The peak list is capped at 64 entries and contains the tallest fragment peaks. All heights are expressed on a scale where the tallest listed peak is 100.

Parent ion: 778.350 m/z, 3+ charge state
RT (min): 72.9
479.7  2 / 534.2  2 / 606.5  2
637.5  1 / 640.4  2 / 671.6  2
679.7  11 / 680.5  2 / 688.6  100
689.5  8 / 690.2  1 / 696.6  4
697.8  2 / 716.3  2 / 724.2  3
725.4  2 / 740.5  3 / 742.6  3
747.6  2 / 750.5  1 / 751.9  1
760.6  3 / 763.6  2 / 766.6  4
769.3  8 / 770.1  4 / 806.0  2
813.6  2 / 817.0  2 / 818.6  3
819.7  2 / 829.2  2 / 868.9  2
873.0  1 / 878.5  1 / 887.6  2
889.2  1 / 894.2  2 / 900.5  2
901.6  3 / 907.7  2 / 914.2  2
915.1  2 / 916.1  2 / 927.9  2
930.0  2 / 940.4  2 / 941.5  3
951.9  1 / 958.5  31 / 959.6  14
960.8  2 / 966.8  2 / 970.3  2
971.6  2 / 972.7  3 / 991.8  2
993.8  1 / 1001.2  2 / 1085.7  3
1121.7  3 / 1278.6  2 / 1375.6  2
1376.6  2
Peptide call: FMVQSM[+15.9949]FAPPDTSDMEAVWK (confidence 0.50) or FM[+15.9949]VQSMFAPPDTSDMEAVWK (confidence 0.40)
Same sequence; the site is what is uncertain.
Source protein: Vesicle-associated membrane protein-associated protein B (Vapb, Q9QY76); Species: Mus musculus
Fragment ions under the best match: y12-18(2+) = 679.7, y12(2+) = 688.6, y13(2+) = 724.2, b6 = 740.5, y6 = 763.6, b16(2+) = 916.1, b8-17 = 941.5, b8 = 958.5, b8 iso1 = 959.6, b18(2+) = 1001.2, y11 = 1278.6

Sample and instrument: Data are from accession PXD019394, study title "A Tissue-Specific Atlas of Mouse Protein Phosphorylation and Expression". Sample species: Mus musculus. The proteins were cleaved with trypsin. Acquisition details: instrument LTQ Orbitrap, fragmentation CID. Low-resolution MS/MS; allow 0.5 m/z on fragment masses.